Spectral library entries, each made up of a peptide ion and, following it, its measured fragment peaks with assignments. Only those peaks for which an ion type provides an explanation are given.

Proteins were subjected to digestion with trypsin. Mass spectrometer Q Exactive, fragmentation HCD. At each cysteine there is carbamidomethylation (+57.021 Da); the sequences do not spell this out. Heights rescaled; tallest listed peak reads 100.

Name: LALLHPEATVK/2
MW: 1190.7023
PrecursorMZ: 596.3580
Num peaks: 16
110.072 56 immonium H
129.103 34 y1-18
130.087 30 y1-17
147.113 52 y1
157.134 21 a2
185.129 43 b2
298.213 51 b3
391.213 19 y7^2+
504.294 14 y9^2+
520.362 16 a5
539.818 19 y10^2+
548.361 19 b5
644.362 100 y6
763.413 18 y7-18
781.419 46 y7
894.504 22 y8
Est. probability: 0.99

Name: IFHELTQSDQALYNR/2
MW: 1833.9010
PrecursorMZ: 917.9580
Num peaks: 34
110.072 60 immonium H
175.120 18 y1
233.165 10 a2
249.099 8 internal HE-18
267.110 43 internal HE
285.136 9 internal FH
289.162 13 y2
398.219 78 b3
414.180 12 internal FHE
452.226 23 y3
499.269 10 a4
527.262 71 b4
565.310 11 y4
612.352 8 a5
636.352 11 y5
640.348 34 b5
723.385 9 b6-18
741.392 14 b6
764.406 32 y6
778.881 16 y13-18^2+
787.882 90 y13^2+
861.416 22 y14^2+
879.440 18 y7
909.452 25 precursor-17^2+
966.464 46 y8
1077.488 7 y9-17
1094.521 44 y9
1178.554 8 y10-17
1195.573 100 y10
1270.612 8 b11
1308.657 68 y11
1419.687 9 y12-18
1437.698 59 y12
1574.754 9 y13
Est. probability: 0.99

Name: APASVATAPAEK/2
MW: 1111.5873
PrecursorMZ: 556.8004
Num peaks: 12
102.056 46 immonium E
129.102 89 y1-18
130.087 59 y1-17
141.103 58 a2
147.113 100 y1
169.098 77 b2
240.134 43 b3
258.145 85 y2-18
276.155 31 y2
444.248 45 y4
687.367 48 y7
873.466 46 y9
Est. probability: 0.99